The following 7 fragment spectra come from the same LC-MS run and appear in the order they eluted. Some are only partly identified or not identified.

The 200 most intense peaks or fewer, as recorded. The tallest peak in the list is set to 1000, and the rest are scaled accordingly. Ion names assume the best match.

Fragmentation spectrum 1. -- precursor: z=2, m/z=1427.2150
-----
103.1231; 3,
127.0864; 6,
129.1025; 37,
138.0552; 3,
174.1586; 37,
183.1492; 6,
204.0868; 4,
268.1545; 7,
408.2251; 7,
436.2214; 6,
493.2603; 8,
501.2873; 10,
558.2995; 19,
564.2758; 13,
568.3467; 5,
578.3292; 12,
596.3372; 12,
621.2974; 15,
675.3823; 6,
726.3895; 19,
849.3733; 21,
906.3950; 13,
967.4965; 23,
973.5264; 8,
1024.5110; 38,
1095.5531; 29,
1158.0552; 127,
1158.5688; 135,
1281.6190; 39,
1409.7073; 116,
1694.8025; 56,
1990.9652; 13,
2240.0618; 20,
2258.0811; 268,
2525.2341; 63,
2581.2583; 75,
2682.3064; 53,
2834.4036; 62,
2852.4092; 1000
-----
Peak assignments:
- 2258.0811: y26
- 1158.0552: y27²⁺
- 1409.7073: y16
- 2525.2341: y29
- 1694.8025: y19
- 1281.6190: y15
- 1024.5110: y12
- 1095.5531: y13
- 967.4965: y11
- 2240.0618: y26-H2O
- 558.2995: y6
- 726.3895: y8
- 1990.9652: y23
- 578.3292: b7-H2O
- 596.3372: b7
- 408.2251: b5-H2O
- 675.3823: b8-H2O
- 436.2214: PP(+15.99)GPA internal
- 568.3467: a7
Likeliest peptide: GLTGPIGPP(+15.99)GPAGAP(+15.99)GDKGEAGPSGPAGPTGAR
Match confidence: 35%

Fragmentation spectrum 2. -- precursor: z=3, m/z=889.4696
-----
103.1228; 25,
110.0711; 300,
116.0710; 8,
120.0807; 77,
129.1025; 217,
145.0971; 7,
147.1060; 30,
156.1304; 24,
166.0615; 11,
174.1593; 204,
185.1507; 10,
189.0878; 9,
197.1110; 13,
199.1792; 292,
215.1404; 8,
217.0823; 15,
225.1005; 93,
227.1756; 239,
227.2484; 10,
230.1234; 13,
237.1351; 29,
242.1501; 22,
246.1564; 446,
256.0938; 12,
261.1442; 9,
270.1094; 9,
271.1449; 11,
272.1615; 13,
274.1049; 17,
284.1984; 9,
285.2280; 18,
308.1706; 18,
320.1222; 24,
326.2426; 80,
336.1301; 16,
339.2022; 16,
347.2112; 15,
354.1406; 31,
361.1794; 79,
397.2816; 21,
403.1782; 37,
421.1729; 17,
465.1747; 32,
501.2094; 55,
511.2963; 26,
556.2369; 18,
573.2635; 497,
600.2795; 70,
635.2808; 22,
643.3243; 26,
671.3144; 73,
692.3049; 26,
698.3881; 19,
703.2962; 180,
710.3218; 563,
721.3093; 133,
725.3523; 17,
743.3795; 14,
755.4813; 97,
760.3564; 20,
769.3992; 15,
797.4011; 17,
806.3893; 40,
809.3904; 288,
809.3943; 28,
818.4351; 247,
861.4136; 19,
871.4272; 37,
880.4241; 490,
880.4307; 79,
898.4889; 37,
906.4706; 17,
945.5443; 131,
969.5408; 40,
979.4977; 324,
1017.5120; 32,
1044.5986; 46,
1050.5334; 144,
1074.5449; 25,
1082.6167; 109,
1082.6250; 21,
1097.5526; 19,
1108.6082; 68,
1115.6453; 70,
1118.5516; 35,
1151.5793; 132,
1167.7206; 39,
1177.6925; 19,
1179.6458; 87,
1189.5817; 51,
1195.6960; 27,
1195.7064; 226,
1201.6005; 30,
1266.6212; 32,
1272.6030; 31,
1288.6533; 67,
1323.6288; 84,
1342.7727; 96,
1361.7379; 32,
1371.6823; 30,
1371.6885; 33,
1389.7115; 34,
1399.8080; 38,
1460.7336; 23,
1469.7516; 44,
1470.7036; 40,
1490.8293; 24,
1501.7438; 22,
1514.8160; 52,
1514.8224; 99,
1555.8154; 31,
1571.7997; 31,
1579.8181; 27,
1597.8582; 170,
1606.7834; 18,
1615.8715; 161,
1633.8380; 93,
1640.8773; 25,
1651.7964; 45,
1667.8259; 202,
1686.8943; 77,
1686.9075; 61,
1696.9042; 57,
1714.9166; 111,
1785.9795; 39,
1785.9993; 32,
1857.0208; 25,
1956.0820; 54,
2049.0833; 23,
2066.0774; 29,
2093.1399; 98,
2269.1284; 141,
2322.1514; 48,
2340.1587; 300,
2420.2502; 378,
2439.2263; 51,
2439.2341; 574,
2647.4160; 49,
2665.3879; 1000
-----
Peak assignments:
- 2665.3879: precursor
- 710.3218: y6
- 573.2635: y5
- 880.4241: y8
- 246.1564: y2
- 2420.2502: b23
- 979.4977: y9
- 110.0711: H immonium
- 2340.1587: y22
- 199.1792: a2
- 809.3904: y7
- 227.1756: b2
- 1195.7064: b11
- 1597.8582: b15-H2O
- 1615.8715: b15
- 1050.5334: y10
- 2269.1284: y21
- 1151.5793: y11
- 1082.6167: b10
- 1514.8224: b14
- 2093.1399: b20
- 755.4813: b7
- 1342.7727: b12
- 1323.6288: y13
- 326.2426: b3
- 361.1794: y3
- 120.0807: F immonium
- 1686.9075: b16
- 1956.0820: b19
- 2439.2263: y23
- 2322.1514: y22-H2O
- 1470.7036: y14
- 969.5408: b19-H2O²⁺
- 1785.9795: b17
- 1399.8080: b13
- 465.1747: HPDD internal
- 237.1351: VH internal
- 692.3049: y6-H2O
- 1857.0208: b18
- 320.1222: FGD internal
- 242.1501: AVA internal
- 397.2816: b4
- 1177.6925: b11-H2O
- 556.2369: y5-NH3
- 308.1706: AVH internal
- 274.1049: GDT internal
- 421.1729: FGDT internal
- 217.0823: DT internal
- 272.1615: VAT internal
- 256.0938: GDT-H2O internal
- 284.1984: IVA internal
- 189.0878: DT-CO internal
- 215.1404: TI internal
Likeliest peptide: LIVATTRPETIFGDTAVAVHPDDAR with an M+1 precursor
Match confidence: 99%
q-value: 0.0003

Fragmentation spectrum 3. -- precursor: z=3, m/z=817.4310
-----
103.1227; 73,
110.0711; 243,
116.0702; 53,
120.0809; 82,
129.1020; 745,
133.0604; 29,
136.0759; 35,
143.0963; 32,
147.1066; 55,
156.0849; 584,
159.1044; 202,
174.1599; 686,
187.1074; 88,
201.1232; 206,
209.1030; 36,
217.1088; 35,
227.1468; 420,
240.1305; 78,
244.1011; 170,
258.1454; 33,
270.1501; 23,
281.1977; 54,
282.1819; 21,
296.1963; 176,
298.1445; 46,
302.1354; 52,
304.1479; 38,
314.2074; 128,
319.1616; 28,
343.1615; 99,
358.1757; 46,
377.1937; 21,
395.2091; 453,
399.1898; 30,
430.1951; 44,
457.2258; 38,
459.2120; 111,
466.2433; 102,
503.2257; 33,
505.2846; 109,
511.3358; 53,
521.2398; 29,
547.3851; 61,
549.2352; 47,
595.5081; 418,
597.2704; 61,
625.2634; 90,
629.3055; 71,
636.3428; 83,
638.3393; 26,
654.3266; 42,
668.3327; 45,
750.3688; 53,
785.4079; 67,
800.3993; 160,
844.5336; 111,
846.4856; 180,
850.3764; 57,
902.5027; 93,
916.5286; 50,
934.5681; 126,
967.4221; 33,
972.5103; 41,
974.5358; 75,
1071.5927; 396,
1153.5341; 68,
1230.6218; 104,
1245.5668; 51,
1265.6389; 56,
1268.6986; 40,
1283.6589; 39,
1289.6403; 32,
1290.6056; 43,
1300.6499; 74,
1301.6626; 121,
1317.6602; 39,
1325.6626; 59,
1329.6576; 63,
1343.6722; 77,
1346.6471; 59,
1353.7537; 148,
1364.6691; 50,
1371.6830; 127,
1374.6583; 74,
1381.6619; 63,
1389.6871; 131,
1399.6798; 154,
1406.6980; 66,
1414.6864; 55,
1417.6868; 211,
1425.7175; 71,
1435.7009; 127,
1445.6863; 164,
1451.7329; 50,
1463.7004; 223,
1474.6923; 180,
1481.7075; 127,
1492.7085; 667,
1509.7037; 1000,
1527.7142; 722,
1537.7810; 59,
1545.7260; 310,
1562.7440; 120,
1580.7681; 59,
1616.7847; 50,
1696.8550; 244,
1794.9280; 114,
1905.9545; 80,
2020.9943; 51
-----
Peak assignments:
- 395.2091: y4
- 1071.5927: y12
- 110.0711: H immonium
- 846.4856: y9
- 296.1963: b3-H2O
- 314.2074: b3
- 1794.9280: y20
- 466.2433: y5
- 636.3428: y7
- 1905.9545: y21-NH3
- 974.5358: y11
- 1537.7810: y17
- 2020.9943: y22-NH3
- 209.1030: y2-H2O
- 638.3393: b6-H2O
- 377.1937: y4-H2O
Likeliest peptide: LLSVDQVASANSGHPGAPLGLAPAAH
Match confidence: 90%
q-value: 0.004
Specificity: one end was not made by the enzyme

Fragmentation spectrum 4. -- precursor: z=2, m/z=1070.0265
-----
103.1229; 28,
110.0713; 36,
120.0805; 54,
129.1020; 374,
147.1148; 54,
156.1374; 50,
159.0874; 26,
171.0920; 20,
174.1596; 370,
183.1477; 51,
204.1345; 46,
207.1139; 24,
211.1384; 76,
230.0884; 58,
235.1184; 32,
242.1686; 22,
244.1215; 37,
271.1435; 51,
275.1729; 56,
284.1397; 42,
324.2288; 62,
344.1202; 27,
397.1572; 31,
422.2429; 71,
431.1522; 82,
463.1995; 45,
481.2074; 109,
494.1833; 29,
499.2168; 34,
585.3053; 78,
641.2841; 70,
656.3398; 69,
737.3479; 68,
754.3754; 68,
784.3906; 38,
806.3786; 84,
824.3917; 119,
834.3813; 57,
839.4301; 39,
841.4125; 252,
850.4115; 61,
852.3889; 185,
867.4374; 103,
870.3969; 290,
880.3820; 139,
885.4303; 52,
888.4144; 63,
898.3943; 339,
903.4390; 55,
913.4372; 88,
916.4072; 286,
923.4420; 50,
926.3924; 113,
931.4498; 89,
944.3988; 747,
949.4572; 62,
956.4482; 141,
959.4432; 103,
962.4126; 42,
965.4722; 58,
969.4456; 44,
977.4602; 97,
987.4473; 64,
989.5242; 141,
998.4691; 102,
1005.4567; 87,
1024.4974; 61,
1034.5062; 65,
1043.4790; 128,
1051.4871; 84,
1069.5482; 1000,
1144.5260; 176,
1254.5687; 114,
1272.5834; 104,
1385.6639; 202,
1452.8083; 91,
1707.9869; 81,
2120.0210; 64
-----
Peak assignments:
- 129.1020: y1-H2O
- 841.4125: y9
- 1385.6639: y14
- 1144.5260: y12
- 956.4482: y10
- 1043.4790: y11
- 824.3917: y9-NH3
- 1254.5687: y13-H2O
- 1272.5834: y13
- 431.1522: b4
- 585.3053: y5
- 422.2429: y4
- 641.2841: b6
- 656.3398: y6
- 754.3754: b7
- 737.3479: b7-NH3
- 324.2288: PII internal
- 275.1729: y3
- 147.1148: y1
- 120.0805: F immonium
- 204.1345: y2
- 784.3906: y8
- 344.1202: b3
Likeliest peptide: DNNSPIILQTSN(+0.98)GGAAYFAGK
Match confidence: 99%
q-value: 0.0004

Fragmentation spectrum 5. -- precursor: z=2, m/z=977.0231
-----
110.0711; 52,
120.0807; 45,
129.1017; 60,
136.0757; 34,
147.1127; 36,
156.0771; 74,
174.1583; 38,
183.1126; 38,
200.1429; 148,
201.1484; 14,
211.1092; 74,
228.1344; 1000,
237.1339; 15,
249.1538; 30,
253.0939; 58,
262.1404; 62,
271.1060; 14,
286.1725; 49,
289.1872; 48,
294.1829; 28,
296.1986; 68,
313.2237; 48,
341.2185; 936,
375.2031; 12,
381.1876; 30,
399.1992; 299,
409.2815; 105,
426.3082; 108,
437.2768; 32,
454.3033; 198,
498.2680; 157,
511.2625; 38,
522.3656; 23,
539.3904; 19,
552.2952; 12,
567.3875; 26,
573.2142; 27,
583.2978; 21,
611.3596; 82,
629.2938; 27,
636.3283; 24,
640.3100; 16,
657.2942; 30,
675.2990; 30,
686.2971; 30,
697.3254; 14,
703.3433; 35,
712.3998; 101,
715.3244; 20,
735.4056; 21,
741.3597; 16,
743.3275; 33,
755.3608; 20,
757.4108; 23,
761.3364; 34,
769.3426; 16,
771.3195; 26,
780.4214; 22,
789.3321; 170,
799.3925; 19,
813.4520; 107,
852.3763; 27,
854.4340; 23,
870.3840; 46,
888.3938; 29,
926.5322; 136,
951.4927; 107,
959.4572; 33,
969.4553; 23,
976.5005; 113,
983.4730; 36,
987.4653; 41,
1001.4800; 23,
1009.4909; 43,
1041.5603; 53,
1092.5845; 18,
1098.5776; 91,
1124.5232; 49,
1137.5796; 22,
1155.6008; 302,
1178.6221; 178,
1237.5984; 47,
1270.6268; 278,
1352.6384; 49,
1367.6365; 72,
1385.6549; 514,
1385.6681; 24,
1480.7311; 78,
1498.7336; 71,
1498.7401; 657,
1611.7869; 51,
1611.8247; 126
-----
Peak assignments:
- 228.1344: b2
- 341.2185: b3
- 1498.7401: y14
- 1385.6549: y13
- 1155.6008: y11
- 399.1992: y3
- 1270.6268: y12
- 454.3033: b4
- 498.2680: y4
- 926.5322: y8
- 1611.8247: y15
- 426.3082: a4
- 813.4520: y7
- 712.3998: y6
- 1098.5776: y10
- 1480.7311: y14-H2O
- 211.1092: b2-NH3
- 1367.6365: y13-H2O
- 262.1404: y2
- 129.1017: y1-H2O
- 253.0939: HD internal
- 1041.5603: y9
- 110.0711: H immonium
- 313.2237: a3
- 1009.4909: b10-NH3
- 147.1127: y1
- 437.2768: b4-NH3
- 381.1876: y3-H2O
- 567.3875: b5
- 780.4214: b7-NH3
- 539.3904: a5
- 741.3597: y14-NH3²⁺
- 237.1339: VH internal
Likeliest peptide: LNLILDDGGDLTTLVHDK with an M+1 precursor
Match confidence: 99%
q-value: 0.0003

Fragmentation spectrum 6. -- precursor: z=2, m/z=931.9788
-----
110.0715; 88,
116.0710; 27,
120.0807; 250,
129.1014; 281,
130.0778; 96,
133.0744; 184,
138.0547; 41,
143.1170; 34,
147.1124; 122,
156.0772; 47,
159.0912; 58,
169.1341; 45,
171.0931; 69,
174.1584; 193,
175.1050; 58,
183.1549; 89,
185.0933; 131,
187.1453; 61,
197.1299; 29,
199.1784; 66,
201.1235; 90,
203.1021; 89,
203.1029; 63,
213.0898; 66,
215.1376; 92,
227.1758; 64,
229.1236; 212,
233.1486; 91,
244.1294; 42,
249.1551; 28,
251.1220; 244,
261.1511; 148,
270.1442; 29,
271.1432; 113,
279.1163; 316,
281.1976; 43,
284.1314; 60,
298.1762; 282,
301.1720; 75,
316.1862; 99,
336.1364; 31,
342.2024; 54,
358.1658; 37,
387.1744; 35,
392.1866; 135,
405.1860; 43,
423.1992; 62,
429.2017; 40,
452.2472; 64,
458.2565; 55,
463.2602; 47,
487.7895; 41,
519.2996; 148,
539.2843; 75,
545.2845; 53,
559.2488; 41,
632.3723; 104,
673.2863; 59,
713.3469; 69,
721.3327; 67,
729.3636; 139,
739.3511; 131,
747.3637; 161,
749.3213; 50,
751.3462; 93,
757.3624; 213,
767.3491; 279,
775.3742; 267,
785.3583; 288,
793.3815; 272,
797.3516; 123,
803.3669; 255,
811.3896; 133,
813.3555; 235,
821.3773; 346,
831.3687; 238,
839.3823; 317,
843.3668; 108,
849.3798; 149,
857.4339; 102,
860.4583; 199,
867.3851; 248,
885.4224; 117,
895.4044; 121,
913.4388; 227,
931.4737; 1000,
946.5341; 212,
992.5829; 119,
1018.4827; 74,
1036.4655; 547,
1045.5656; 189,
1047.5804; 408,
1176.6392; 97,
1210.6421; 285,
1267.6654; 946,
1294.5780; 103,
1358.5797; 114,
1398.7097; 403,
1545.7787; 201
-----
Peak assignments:
- 1267.6654: y12
- 1047.5804: y10
- 1398.7097: y13
- 1210.6421: y11
- 298.1762: b3-H2O
- 120.0807: F immonium
- 946.5341: y9
- 1545.7787: y14
- 185.0933: b2-H2O
- 632.3723: y6
- 316.1862: b3
- 203.1029: b2
- 175.1050: a2
- 463.2602: b4
- 336.1364: FMG internal
Likeliest peptide: TTIFMGYTSNLISSGLR with an M+2 precursor
Match confidence: 99%
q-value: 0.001

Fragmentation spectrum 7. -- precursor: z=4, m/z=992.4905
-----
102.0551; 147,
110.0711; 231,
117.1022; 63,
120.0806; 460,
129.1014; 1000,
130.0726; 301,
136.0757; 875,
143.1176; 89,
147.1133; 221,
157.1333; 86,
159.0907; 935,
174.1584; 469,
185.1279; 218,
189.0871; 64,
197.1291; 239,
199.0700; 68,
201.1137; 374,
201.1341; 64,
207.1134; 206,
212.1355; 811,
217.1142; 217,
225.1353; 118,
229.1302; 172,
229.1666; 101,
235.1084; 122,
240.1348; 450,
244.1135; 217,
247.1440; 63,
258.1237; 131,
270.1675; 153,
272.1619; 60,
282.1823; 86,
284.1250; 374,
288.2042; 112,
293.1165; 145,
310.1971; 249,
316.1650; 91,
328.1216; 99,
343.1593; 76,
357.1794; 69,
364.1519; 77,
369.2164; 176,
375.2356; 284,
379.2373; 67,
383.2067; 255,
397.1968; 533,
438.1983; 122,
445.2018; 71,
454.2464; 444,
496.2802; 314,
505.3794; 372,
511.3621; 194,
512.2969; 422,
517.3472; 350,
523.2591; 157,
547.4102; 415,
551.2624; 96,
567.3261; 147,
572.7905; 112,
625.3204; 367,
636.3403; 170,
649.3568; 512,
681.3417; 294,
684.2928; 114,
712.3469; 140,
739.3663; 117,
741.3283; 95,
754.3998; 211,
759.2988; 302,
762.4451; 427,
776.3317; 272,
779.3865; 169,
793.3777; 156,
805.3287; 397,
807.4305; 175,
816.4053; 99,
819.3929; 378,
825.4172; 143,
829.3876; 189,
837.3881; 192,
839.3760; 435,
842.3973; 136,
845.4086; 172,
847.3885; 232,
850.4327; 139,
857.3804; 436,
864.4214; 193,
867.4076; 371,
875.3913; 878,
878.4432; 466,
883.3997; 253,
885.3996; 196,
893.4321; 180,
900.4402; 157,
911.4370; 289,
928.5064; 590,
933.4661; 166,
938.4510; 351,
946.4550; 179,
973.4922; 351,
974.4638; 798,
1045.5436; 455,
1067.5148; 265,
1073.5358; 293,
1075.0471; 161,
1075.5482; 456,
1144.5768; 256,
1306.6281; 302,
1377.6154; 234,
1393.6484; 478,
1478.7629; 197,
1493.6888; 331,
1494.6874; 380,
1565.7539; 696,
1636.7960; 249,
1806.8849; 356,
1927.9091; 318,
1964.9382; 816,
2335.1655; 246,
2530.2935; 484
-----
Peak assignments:
- 159.0907: W immonium
- 875.3913: b7
- 136.0757: Y immonium
- 1964.9382: y19
- 974.4638: b8
- 1565.7539: y14
- 649.3568: y5
- 1393.6484: y12
- 1045.5436: a9
- 454.2464: PVWA internal
- 857.3804: b7-H2O
- 762.4451: y6
- 512.2969: y4
- 1494.6874: y13
- 1806.8849: y17
- 759.2988: b6-NH3
- 1306.6281: y11
- 1073.5358: b9
- 375.2356: y3
- 776.3317: b6
- 1144.5768: b10
- 1636.7960: y15
- 2335.1655: y22
- 110.0711: H immonium
- 1075.0471: y21²⁺
- 102.0551: E immonium
- 288.2042: y2
- 364.1519: AYE internal
- 343.1593: b3
- 357.1794: QDI internal
- 272.1619: IGT internal
Likeliest peptide: VQDW(+31.99)TNVVVAYEPVWAIGTGLAATSDDAQDIHHSIR
Match confidence: 80%

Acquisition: Protease used: trypsin.